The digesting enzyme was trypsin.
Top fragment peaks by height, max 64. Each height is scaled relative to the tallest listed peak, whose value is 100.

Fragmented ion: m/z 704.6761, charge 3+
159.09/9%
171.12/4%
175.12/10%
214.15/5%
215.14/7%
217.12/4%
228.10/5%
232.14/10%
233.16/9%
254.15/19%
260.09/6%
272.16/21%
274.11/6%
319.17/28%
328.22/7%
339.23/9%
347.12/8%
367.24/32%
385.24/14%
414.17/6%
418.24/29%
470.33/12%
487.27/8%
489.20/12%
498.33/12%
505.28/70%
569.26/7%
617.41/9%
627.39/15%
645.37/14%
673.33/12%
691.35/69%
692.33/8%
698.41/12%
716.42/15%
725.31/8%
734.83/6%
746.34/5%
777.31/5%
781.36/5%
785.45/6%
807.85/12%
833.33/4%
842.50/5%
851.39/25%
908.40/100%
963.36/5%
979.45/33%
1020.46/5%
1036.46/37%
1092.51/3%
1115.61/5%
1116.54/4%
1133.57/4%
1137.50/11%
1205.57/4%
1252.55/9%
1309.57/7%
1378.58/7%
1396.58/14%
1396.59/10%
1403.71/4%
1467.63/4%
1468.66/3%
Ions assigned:
175.12: y1 +R
232.14: y2 +G
319.17: y3 +S
418.24: y4 +V
505.28: y5 +S
691.35: y6 +W
851.39: y7 +C[Carbamidomethyl]
908.40: y8 +G
979.45: y9 +A
1036.46: y10 +G
1137.50: y11 +T
569.26: y11²⁺
1252.55: y12 +D
1309.57: y13 +G
1396.59: y14 +S
1467.63: y15 +A
807.85: y16²⁺ +F
171.12: b2 +GL
272.16: b3 +T
385.24: b4 +L
498.33: b5 +L
1133.57: b12
673.33: y6-H2O
1378.58: y14-H2O
725.31: y15-H2O²⁺
254.15: b3-H2O
367.24: b4-H2O
627.39: b6-H2O
698.41: b7-H2O
785.45: b8-H2O
260.09: internal SGD
159.09: imm W
Possible identities:
1. GLTLLFASGDTGAGC[Carbamidomethyl]WSVSGR (99%)
Elemental formula: C91H142N26O30S
Monoisotopic mass: 2111.0106 Da
Matched intensity: 75%
Bonds covered: 19 of 20
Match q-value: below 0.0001
Order not shown by the fragments: G1-L2